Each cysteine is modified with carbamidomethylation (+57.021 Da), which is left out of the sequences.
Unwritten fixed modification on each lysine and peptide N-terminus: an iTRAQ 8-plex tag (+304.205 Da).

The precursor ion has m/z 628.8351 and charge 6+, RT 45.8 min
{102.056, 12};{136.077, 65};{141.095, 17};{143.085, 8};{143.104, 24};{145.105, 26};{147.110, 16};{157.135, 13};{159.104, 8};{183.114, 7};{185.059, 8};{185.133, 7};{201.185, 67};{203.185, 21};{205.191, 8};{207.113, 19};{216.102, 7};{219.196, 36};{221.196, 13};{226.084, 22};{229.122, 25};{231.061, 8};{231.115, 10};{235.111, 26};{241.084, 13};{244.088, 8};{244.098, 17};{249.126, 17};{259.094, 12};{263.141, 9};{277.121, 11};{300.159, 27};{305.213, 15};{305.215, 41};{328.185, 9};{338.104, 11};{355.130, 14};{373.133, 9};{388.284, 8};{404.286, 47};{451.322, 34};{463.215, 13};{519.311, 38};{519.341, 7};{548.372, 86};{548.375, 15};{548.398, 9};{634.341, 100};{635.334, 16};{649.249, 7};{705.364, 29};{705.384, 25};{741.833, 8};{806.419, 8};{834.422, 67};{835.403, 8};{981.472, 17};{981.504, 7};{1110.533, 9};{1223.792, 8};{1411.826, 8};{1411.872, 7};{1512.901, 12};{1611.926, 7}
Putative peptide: VDDAEFEENEVYAIDIVTSTGEGKPK
Certainty: 99%
Other possibilities: none in contention
Mods: only the fixed ones; Elemental formula: C145[13C]21H263N38[15N]3O57; Monoisotopic mass: 3766.9557 Da; Error: +3.0 ppm; Cleavages seen: 13 of 25; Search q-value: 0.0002
Fragment matches:
y1+ 451.322
y2+ 548.372
y4++ 519.341
y8+ 1411.826
y9+ 1512.901
y10+ 1611.926
b1+ 404.286
b2+ 519.311
b3+ 634.341
b4+ 705.364
b5+ 834.422
b6+ 981.472
b7+ 1110.533
internal-YA-CO 207.113
internal-DD 231.061
internal-YA 235.111
internal-EE-H2O 241.084
internal-EF-CO 249.126
internal-EE 259.094
internal-VY 263.141
internal-EF 277.121
internal-AID 300.159
imm. E 102.056
imm. Y 136.077
intact tag 305.215

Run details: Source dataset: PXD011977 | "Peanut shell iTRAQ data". Species sampled: Arachis hypogaea. Conditions of this sample: run type: fraction series; material: shell; extract: high-pH reversed-phase peptide fraction; itraq channels: mixed treatment conditions. Digestion of the proteins employed trypsin. Spectra from TripleTOF 5600.